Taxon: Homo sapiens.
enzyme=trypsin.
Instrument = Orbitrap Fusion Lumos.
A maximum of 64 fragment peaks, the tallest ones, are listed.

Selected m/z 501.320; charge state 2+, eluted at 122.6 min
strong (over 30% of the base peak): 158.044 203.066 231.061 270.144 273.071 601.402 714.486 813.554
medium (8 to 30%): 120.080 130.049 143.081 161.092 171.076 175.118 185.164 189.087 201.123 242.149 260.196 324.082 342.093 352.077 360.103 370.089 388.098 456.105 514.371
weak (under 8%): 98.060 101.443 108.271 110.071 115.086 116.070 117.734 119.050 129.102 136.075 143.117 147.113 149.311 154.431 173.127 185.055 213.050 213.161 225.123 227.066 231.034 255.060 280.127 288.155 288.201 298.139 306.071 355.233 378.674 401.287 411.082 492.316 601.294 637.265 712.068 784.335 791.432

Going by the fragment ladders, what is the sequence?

Charge 2+ and m/z 501.320 put the neutral mass of the precursor at 1000.625 Da.

y series, reading in from the C-terminus, initial value water plus a proton (19.018):
y1 175.118: +156.100 = R
y2 288.201: +113.083 = L/I
y3 401.287: +113.086 = L/I
y4 514.371: +113.084 = L/I
y5 601.402: +87.031 = S
y6 714.486: +113.084 = L/I
y7 813.554: +99.068 = V
MH+ exceeds the last y ion by 188.08, corresponding to a gap that fits G + M, or S + T (order open)

The b ladder begins at 1.007 (a proton) and is read from the N-terminus:
b2 189.087: +188.080 = a gap that fits G + M, or S + T (order open)
b3 288.155: +99.068 = V

Combined: {188.080}VLSLLLR. These steps give only the mass of each gap. Read L as L or I.

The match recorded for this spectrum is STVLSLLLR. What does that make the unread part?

- ST: calculated 188.080, observed 188.080
Total: 1000.628 Da calculated, 1000.625 Da from the precursor.

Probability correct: 99%
Peak annotations:
* 161.092 = a(2)
* 171.076 = b(2)-18
* 175.118 = y(1)
* 189.087 = b(2)
* 270.144 = b(3)-18
* 288.155 = b(3)
* 288.201 = y(2)
* 401.287 = y(3)
* 492.316 = parent-18^2
* 514.371 = y(4)
* 601.402 = y(5)
* 714.486 = y(6)
* 813.554 = y(7)